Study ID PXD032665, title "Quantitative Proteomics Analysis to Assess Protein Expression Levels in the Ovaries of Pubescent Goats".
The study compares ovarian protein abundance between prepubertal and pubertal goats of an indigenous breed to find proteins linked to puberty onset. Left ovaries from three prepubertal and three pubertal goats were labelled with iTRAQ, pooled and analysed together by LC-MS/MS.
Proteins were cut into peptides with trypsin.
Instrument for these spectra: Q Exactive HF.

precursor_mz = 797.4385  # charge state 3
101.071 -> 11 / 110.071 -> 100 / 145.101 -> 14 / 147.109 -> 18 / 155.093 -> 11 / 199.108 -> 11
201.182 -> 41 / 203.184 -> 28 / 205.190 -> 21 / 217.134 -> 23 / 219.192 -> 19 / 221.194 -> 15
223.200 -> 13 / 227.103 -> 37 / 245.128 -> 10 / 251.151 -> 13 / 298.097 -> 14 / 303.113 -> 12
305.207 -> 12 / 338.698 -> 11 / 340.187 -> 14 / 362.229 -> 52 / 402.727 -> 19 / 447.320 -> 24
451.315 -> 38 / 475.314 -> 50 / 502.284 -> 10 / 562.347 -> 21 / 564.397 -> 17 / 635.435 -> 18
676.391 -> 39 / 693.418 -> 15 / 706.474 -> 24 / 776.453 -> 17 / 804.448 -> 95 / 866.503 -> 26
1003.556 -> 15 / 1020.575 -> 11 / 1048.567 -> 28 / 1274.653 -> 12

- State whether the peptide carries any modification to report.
  Yes. Reportable: an iTRAQ 8-plex tag on the N-terminus, carbamidomethylation on C12 and an iTRAQ 8-plex tag on K16.

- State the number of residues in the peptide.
  It has 16 residues.

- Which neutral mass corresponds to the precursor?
  Taking the proton mass 1.00728 off the m/z and then multiplying by 3 gives 2389.294 Da.

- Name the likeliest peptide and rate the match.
  [iTRAQ8plex]-GISNQPFPELHC[Carbamidomethyl]AALK[iTRAQ8plex]
Match probability: 0.99

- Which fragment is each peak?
  110.07,immonium H
804.45,b5+
362.23,b1+
475.31,b2+
676.39,b4+
451.32,y1+
227.10,int(PE)
1048.57,b7+
866.50,y5+
447.32,a2+
706.47,y4+
217.13,int(PF-CO)
562.35,b3+
635.44,y3+
564.40,y2+
776.45,a5+
1003.56,y6+
298.10,int(HC[Carbamidomethyl])
340.19,int(PEL)
251.15,int(LH)
303.11,int(C[Carbamidomethyl]AA)
1274.65,b9+
101.07,immonium Q
1020.58,a7+
199.11,int(PE-CO)
245.13,int(PF)
502.28,y6++